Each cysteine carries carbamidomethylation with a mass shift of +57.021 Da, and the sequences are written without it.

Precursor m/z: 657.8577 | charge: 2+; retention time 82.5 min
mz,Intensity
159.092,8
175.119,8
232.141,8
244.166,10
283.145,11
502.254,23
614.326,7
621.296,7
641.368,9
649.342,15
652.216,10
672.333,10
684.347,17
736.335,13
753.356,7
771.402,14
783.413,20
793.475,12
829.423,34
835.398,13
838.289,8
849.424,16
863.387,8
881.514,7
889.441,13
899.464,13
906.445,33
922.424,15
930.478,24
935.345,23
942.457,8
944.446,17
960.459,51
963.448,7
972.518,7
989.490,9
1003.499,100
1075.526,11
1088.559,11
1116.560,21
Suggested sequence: LAGIAGTLAGEGER
Match probability: 0.60
Observed mass: 1313.701 Da
Explained peaks: 175.119: y1; 889.441: y9; 960.459: y10; 942.457: y10-H2O; 649.342: precursor-NH3(2+)

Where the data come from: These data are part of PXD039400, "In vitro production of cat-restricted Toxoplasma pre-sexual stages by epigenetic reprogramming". The study covers Homo sapiens and Toxoplasma gondii RH. The sample: strain: RH AP2XII-1 mAID / AP2XI-2 mAID; material: infected human foreskin fibroblast cells; genotype: AP2XII-1 and AP2XI-2 conditional double knockdown (auxin-inducible degron); treatment: indole-3-acetic acid (AP2 depletion); time: 48 h; medium: DMEM with 10% fetal bovine serum. Protease: trypsin. Measured on Q Exactive HF.